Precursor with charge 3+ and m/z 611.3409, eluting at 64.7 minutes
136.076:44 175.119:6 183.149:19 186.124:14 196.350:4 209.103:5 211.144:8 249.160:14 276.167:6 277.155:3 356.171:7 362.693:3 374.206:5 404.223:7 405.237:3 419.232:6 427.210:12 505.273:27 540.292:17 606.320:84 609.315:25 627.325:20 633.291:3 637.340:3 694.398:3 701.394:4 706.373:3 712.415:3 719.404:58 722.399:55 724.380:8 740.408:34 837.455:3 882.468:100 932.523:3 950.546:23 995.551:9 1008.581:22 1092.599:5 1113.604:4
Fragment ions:
  136.076 Y immonium
  175.119 y(1)+
  183.149 internal IP-CO
  209.103 internal AH
  211.144 internal IP
  249.160 internal IY-CO
  276.167 y(2)+
  277.155 internal IY
  356.171 b(3)+
  374.206 internal PIY
  404.223 y(3)+
  419.232 b(8)++
  427.210 b(4)+
  505.273 y(4)+
  540.292 b(5)+
  606.320 y(5)+
  609.315 b(6)-H2O+
  627.325 b(6)+
  694.398 y(12)-H2O++
  701.394 y(6)-H2O+
  712.415 a(7)+
  719.404 y(6)+
  722.399 b(7)-H2O+
  740.408 b(7)+
  837.455 b(8)+
  882.468 y(7)+
  950.546 b(9)+
  995.551 y(8)+
  1092.599 y(9)+
  1113.604 b(10)+
Match: FAHALSIPIYITTQTR
Confidence: very strong
PTMs: none | Formula: C85H134N22O23 | Theoretical neutral mass: 1830.9992 Da | Error: +0.9 ppm | Bonds covered: 13 of 15 | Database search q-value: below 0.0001 | Protein match: Isochorismatase-like domain-containing protein (SMACR_02264, A0A8S8ZE93) | Location: 100-115 | Protein's organism: Sordaria macrospora | Observed mass: 1831.001 Da | Residues whose order the peaks leave open: F1-H3

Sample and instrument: The sample under study is from Sordaria macrospora. Proteogenomics study refining the genome annotation of the model fungus Sordaria macrospora by combining database searches, six-frame translation and de novo peptide sequencing. Wild-type mycelium was grown in different media (BMM, CM, SWG) and for different times (2 to 7 days) to cover developmental and physiological states, including detection of A-to-I RNA editing events. Conditions of this sample: strain: R19027 (wild type); genotype: wild type; genome: PRJNA391581; material: mycelium; time: 7 days; medium: BMM liquid medium; method: trypsin digestion, pH 8. For digestion, trypsin was used.